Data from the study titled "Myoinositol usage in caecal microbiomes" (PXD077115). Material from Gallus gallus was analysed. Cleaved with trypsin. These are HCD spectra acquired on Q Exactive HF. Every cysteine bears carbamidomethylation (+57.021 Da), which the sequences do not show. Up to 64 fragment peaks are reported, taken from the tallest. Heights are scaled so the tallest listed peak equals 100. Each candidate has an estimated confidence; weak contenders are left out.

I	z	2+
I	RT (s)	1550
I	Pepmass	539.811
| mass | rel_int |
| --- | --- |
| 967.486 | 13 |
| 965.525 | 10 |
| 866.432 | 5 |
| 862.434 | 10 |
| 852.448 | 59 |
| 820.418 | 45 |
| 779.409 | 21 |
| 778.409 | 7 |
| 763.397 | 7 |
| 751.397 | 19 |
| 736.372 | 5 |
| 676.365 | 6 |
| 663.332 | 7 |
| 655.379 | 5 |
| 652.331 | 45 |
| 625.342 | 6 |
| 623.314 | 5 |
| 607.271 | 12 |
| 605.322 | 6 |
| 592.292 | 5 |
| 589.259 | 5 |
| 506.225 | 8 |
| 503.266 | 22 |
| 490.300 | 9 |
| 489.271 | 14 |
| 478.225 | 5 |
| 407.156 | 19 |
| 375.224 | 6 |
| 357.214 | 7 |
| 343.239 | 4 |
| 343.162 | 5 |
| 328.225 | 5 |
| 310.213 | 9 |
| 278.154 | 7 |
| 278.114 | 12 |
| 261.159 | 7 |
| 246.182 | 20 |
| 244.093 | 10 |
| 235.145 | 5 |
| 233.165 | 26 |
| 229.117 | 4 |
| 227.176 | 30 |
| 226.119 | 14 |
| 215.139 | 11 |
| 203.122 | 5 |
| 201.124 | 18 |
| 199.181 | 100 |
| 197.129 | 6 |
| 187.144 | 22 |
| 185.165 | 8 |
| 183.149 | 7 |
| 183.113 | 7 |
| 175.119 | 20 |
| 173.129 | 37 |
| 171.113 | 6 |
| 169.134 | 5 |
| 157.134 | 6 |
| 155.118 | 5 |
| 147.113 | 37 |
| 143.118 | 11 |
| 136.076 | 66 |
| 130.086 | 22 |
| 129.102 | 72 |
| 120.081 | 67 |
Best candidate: LLTVYNEVK
How sure: 0.99
PTMs: none
Elemental formula: C50H83N11O15
Bonds covered: 8 of 8
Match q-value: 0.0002
Protein: ATP synthase subunit b (ATP5PB, A0A8V1A4N7)
Species: Gallus gallus
Assigned peaks:
- y1, 147.113
- y2, 246.182
- y3, 375.224
- y4, 489.271
- y5, 652.331
- y6, 751.397
- y7, 852.448
- y8, 965.525
- b2, 227.176
- b3, 328.225
- y1-H2O, 129.102
- y1-NH3, 130.086
- y3-H2O, 357.214
- b3-H2O, 310.213
- a2, 199.181
- TV-CO internal, 173.129
- TV-H2O internal, 183.113
- LT-CO internal, 187.144
- LT-H2O internal, 197.129
- TV internal, 201.124
- LT internal, 215.139
- EV internal, 229.117
- NE internal, 244.093
- YN internal, 278.114
- NEV internal, 343.162
- YNE internal, 407.156
- VYNE internal, 506.225
- imm Y, 136.076